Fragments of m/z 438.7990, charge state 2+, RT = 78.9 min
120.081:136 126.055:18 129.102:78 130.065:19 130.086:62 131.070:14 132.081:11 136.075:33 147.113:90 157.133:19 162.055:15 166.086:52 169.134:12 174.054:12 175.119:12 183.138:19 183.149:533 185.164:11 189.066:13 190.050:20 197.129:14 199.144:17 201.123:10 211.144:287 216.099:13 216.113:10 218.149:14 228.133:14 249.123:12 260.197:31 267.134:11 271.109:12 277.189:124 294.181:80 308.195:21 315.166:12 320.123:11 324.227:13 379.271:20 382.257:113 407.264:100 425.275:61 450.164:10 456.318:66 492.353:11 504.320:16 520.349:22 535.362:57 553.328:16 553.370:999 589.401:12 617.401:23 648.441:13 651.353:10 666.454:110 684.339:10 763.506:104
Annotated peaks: y1 = 147.113 | y2 = 260.197 | y4 = 456.318 | y5 = 553.370 | y5²⁺ = 277.189 | y6 = 666.454 | y7 = 763.506 | y7²⁺ = 382.257 | b2 = 211.144 | b3 = 324.227 | b6 = 617.401 | y1-H2O = 129.102 | y1-NH3 = 130.086 | a2 = 183.149 | int. PV-CO = 169.134 | int. PV = 197.129 | int. PPV = 294.181 | int. PLP = 308.195 | int. LPPV = 407.264 | int. PLPPV = 504.320
Proposed peptide: IPLPPVLK (confidence 99%)
Molecular formula: C44H77N9O9; Monoisotopic mass: 875.5844 Da; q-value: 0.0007; Protein match: MRG domain-containing protein (AXG93_2646s1010, A0A176W4R8); Residues: 169-176; Neutral mass: 875.583 Da

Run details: Source organism: Marchantia polymorpha. Proteins were proteolysed with trypsin. The peptide ions were fragmented by HCD; the mass spectrometer was Orbitrap Exploris 480.